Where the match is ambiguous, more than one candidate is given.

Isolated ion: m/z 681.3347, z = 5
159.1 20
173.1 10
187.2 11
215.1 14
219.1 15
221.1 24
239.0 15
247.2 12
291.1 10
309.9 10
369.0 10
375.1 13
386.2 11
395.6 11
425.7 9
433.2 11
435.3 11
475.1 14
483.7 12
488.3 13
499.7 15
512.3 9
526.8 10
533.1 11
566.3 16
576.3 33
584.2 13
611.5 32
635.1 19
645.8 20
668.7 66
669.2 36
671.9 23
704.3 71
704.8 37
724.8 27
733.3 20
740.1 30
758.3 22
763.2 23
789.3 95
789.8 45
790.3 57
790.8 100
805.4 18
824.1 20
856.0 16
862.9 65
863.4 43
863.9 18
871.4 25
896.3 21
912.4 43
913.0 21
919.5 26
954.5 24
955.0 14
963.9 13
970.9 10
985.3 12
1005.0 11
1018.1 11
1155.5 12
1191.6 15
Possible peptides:
#1 DPNEKRDHMVLLEFVTAAGITH[+57.0215]GM[+15.9949]DELYK, probability 0.65
Peak identities: 566.3 = b5-H2O, 584.2 = b5, 668.7 = b11++ or y11++, 704.3 = y12++, 724.8 = b12++, 740.1 = y13++ or b6, 789.3 = b13++, 790.8 = y14++, 862.9 = b14++, 871.4 = y7, 912.4 = b15++

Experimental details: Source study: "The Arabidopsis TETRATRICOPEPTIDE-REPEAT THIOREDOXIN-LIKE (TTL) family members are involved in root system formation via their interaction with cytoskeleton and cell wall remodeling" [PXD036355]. The analysed material came from Arabidopsis thaliana. Conditions of this sample: material: seedlings (2-week-old); extract: anti-GFP immunoprecipitate. Enzymatic digestion was performed using trypsin. Recorded on Orbitrap Fusion. Low-resolution MS/MS; allow 0.5 m/z on fragment masses.